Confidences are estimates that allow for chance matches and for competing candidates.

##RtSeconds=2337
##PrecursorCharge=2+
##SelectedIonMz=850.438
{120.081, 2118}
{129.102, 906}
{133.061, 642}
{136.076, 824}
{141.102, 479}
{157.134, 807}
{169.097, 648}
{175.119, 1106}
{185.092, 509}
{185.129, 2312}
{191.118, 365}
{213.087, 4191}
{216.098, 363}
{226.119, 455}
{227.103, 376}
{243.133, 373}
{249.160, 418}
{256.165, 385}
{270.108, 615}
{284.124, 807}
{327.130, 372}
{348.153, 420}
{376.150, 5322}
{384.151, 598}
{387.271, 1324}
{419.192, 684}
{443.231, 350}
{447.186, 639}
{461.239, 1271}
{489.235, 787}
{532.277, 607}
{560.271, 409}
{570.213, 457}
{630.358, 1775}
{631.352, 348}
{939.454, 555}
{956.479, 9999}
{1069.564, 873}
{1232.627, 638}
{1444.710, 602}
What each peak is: 175.119 y_1, 387.271 y_3, 630.358 y_5, 956.479 y_8, 1069.564 y_9, 1232.627 y_10, 1444.710 y_12, 185.129 b_2, 256.165 b_3, 939.454 y_8-NH3, 157.134 a_2, 141.102 int(AP-CO), 169.097 int(AP), 185.092 int(PD-CO), 213.087 int(PD), 284.124 int(APD), 327.130 int(PND), 376.150 int(PDY), 447.186 int(APDY), 489.235 int(PDYI), 570.213 int(PNDQD), 136.076 immonium Y
ID: IAAPDYIPNDQDVLR
Posterior probability: 99%
Mods: none
Molecular formula: C75H118N20O25
Calculated mass: 1698.8577 Da
Cleavages seen: 8 of 14

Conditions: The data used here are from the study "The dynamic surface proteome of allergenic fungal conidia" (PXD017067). Live conidia washed in ammonium bicarbonate, shaved with trypsin for 5 min, filtered and dried; secreted proteins purified by C4 SPE and digested. Nano-RSLC C18 reversed-phase, Q Exactive Plus/HF, positive mode, Top10 DDA with HCD. Sample conditions: organism: Alternaria alternata; material: resting conidia. Protease for the digest: trypsin.